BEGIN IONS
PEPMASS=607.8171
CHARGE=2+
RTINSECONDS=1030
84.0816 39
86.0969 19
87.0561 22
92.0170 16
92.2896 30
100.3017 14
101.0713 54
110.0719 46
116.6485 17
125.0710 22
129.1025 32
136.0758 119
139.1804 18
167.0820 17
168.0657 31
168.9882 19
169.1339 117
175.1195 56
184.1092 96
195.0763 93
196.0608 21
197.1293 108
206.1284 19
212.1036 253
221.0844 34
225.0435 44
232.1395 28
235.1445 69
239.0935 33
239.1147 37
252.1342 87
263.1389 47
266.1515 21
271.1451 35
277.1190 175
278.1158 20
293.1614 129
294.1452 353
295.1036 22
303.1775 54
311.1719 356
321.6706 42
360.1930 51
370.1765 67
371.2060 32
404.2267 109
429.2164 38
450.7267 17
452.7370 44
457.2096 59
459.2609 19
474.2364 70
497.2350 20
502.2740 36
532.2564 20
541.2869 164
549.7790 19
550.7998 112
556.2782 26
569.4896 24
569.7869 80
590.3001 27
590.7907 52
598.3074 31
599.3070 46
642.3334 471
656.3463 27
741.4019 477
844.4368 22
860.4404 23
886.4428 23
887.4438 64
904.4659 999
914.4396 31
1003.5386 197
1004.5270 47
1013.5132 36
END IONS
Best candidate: NPVYVTHTAGR, 99%
Modified residues: none
Chemical formula: C53H83N17O16
Theoretical neutral mass: 1213.6204 Da
Error: -0.6 ppm
Explained intensity: 79%
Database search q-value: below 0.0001
Protein: Small ribosomal subunit protein uS7 domain-containing protein (FUG_LOCUS355981, A0A2H3FUX6)
Location: 54-64
Taxon: Gibberella zeae
Stretches of unproven order: none
Annotation: 904.4659 (y8), 741.4019 (y7), 642.3334 (y6), 311.1719 (b3), 294.1452 (b3-NH3), 212.1036 (b2), 1003.5386 (y9), 541.2869 (y5), 293.1614 (b3-H2O), 136.0758 (imm(Y)), 169.1339 (internal PV-CO), 550.7998 (y10++), 404.2267 (y4), 197.1293 (internal PV), 184.1092 (a2), 195.0763 (b2-NH3), 474.2364 (b4), 235.1445 (internal VY-CO), 887.4438 (y8-NH3), 457.2096 (b4-NH3), 175.1195 (y1), 303.1775 (y3), 360.1930 (internal PVY), 263.1389 (internal VY), 110.0719 (imm(H)), 599.3070 (precursor-NH3++), 452.7370 (y8++), 321.6706 (y6++), 239.1147 (internal TH), 502.2740 (y9++), 271.1451 (y5++), 371.2060 (y7++), 232.1395 (y2), 656.3463 (b6-H2O), 556.2782 (b5-NH3), 87.0561 (a1), 459.2609 (internal PVYV)

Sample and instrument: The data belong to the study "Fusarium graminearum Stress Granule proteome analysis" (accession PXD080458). The material is from Fusarium graminearum. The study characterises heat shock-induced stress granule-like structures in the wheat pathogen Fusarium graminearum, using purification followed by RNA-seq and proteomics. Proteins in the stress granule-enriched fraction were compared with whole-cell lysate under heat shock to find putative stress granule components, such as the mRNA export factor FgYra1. Sample conditions: extract: stress granule-enriched fraction. Protein cleavage by trypsin. Recorded on Q Exactive.